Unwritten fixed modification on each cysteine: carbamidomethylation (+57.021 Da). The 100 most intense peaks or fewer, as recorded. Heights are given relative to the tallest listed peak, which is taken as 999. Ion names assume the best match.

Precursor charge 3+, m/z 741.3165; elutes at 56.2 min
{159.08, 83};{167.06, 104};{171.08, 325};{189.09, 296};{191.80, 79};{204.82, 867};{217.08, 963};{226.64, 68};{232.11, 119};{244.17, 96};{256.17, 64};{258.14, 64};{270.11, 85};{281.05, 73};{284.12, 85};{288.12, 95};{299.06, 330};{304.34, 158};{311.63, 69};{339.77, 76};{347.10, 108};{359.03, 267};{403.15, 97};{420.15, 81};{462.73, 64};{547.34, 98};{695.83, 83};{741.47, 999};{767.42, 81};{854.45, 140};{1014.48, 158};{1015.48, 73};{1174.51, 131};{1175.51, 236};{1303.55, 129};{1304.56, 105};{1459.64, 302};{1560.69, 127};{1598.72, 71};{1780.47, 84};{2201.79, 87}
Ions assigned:
244.17 y2 +PK
547.34 y4 +FR
767.42 y6 +GY
854.45 y7 +S
1014.48 y8 +C
1174.51 y9 +C
1303.55 y10 +E
1459.64 y12 +GV
1560.69 y13 +T
217.08 b2 +TD
288.12 b3 +A
403.15 b4 +D
270.11 b3-H2O
189.09 a2
159.08 internal-TG
258.14 internal-VTG
347.10 internal-ADC
1015.48 y8 13C
1304.56 y10 13C
Possible identities:
1) TDADCVTGVECCSGYFRPK: almost certain, 99%
Calculated monoisotopic mass: 2220.9238 Da
Precursor error: +1.7 ppm
Share of listed intensity explained: 42%
Bond coverage: 12 of 18
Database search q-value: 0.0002
Observed mass: 2220.928 Da
Residues whose order the peaks leave open: T1-D2, C5-V6, G8-V9, G14-Y15, F16-R17, P18-K19

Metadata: enzyme=trypsin. Measured on Q Exactive.